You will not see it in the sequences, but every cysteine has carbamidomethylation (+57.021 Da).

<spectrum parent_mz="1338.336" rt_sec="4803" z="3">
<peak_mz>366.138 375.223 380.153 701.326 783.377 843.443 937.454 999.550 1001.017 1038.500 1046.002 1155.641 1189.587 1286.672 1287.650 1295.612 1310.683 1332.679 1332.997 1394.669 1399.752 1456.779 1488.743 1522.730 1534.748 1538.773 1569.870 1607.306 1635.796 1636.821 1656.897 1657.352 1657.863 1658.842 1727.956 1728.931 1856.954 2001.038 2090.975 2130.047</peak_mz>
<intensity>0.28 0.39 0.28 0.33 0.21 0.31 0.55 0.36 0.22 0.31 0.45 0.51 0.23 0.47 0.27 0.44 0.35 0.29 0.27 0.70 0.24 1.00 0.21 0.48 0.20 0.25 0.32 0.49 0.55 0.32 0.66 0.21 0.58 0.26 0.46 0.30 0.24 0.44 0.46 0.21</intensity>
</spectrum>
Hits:
1. VMAGDNLVHTQEVQITFEGSEASLGLMGVRPEEILDK	0.99
Formula: C173H282N46O59S2 | Monoisotopic mass: 4011.9922 Da | Explained intensity: 66% | Bond coverage: 20 of 36 | Protein match: Alpha-2-macroglobulin (DPMN_107739, A0A9D4K7I7) | Organism: Dreissena polymorpha | Neutral mass: 4011.986 Da | Order not fixed by the main ion series: V1-L7, Q11-E12, T16-F17, G19-S20, E21-A22, G28-V29, P31-I34, L35-K37
Peaks accounted for: 375.223 (y3), 701.326 (b7), 783.377 (b8-NH3), 843.443 (y7), 937.454 (b9), 999.550 (y8), 1001.017 (y19^2+), 1038.500 (b10), 1155.641 (y10), 1189.587 (y22^2+), 1286.672 (y11), 1295.612 (b12), 1394.669 (b13), 1399.752 (y12), 1456.779 (y13), 1522.730 (b14), 1538.773 (y28^2+), 1569.870 (y14), 1607.306 (y29^2+), 1635.796 (b15), 1656.897 (y15), 1856.954 (y17), 2001.038 (y19), 2130.047 (y20)

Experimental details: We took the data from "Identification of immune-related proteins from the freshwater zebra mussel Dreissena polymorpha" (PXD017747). Sample source (organism): Dreissena polymorpha. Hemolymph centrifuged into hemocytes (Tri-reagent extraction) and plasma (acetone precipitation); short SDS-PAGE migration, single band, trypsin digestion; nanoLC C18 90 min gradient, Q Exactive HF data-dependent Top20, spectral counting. Proteins were proteolysed with trypsin. Instrument of acquisition: Q Exactive HF.